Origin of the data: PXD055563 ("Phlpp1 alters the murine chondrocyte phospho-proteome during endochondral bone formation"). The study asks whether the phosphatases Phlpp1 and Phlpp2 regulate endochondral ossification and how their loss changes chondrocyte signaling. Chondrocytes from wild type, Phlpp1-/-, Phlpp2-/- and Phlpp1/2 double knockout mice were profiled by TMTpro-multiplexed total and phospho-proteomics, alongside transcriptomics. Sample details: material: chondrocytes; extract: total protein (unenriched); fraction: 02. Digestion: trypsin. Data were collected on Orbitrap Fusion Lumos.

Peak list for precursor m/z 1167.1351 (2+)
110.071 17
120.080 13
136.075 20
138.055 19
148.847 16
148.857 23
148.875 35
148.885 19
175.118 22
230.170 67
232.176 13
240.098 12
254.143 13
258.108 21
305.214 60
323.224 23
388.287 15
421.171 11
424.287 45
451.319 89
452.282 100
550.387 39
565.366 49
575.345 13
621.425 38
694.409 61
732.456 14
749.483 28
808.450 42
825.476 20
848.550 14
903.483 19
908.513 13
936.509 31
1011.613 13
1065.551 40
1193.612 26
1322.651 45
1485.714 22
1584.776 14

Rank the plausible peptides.
[TMTpro]-FLENQEQEYVQAVK[TMTpro], almost certain, 99%

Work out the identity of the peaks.
452.282 (b1), 451.319 (y1), 694.409 (b3), 305.214 (tag ion), 565.366 (b2), 424.287 (a1), 1322.651 (b8), 808.450 (b4), 1065.551 (b6), 550.387 (y2), 621.425 (y3), 936.509 (b5), 749.483 (y4), 1193.612 (b7), 1485.714 (b9), 258.108 (internal-QE), 136.075 (Y immonium), 1584.776 (b10), 848.550 (y5), 732.456 (y4-NH3), 120.080 (F immonium), 908.513 (a5), 1011.613 (y6), 240.098 (internal-QE-H2O), 421.171 (internal-QEY)

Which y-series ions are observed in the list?
y1, y2, y3, y4, y5 and y6.

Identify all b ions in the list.
b1, b2, b3, b4, b5, b6, b7, b8, b9 and b10.